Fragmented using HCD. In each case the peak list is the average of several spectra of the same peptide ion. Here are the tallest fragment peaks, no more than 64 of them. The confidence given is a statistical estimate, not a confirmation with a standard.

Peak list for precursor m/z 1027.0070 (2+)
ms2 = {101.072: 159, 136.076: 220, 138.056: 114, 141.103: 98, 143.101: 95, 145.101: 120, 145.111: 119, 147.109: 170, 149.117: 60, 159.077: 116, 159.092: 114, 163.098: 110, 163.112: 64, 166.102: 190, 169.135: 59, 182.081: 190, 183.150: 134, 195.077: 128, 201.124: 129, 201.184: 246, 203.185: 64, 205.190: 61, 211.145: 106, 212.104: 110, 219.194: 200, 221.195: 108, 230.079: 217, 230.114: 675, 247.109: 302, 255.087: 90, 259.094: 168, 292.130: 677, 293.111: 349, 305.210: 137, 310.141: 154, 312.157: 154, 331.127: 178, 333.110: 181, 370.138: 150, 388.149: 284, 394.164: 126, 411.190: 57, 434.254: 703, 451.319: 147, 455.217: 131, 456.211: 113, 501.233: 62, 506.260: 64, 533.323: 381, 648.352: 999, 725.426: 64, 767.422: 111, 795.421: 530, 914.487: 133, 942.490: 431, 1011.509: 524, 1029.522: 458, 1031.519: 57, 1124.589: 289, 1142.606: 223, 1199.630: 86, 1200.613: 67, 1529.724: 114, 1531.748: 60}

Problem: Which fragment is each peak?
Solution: 648.35 (b3), 434.25 (b1), 292.13 (y2-H2O), 230.11 (internal TQ), 795.42 (b4), 1011.51 (b6-H2O), 1029.52 (b6), 942.49 (b5), 533.32 (b2), 293.11 (y2-NH3), 1124.59 (b7-H2O), 388.15 (internal GTND), 1142.61 (b7), 136.08 (Y immonium), 230.08 (internal ND), 182.08 (y1), 331.13 (internal TND), 101.07 (Q immonium), 310.14 (y2), 305.21 (cleaved tag), 914.49 (a5), 201.12 (internal SI), 394.16 (y3-NH3), 159.08 (internal GT), 767.42 (a4), 212.10 (internal TQ-H2O), 1199.63 (b8), 506.26 (y4-H2O), 411.19 (y3)

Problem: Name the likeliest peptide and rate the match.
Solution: [iTRAQ8plex]-EVDFFSIGTNDLTQY
Conf.: very strong